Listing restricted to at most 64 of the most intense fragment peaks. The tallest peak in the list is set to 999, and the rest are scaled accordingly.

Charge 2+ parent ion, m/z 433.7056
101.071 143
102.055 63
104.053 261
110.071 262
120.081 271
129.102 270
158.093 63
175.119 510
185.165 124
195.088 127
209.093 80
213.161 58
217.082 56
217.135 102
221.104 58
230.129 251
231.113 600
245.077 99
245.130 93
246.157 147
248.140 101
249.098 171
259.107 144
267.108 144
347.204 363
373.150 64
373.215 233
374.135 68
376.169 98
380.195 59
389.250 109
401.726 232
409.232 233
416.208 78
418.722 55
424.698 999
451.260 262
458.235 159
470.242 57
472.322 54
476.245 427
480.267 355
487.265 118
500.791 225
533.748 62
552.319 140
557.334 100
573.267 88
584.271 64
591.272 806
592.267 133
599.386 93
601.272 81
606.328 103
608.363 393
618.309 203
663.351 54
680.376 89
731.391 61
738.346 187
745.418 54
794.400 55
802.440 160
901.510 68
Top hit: QFDETAR [99%]
Modified residues: none; Chemical formula: C36H55N11O14; Calculated monoisotopic mass: 865.3930 Da; Precursor mass error: +4.2 ppm; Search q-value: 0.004; Protein match: Chaperonin GroEL (groEL, B2UKV8); Measured neutral mass: 865.397 Da; Residues whose order the peaks leave open: none
Marked peaks: 101.071 is a1 | 102.055 is imm. E | 120.081 is imm. F | 158.093 is y1-NH3 | 175.119 is y1 | 246.157 is y2 | 248.140 is a2 | 259.107 is b2-NH3 | 347.204 is y3 | 373.150 is b3-H2O | 374.135 is b3-NH3 | 424.698 is precursor-H2O^2 | 458.235 is y4-H2O | 476.245 is y4 | 573.267 is y5-H2O | 591.272 is y5 | 738.346 is y6

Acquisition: The sample under study is from Akkermansia muciniphila ATCC BAA-835. The sample: strain: MucT (ATCC BAA-835); material: cells; medium: basal medium; treatment: vehicle control; time: 12 h. The protease here was trypsin. Mass spectrometer Orbitrap Exploris 480, fragmentation HCD.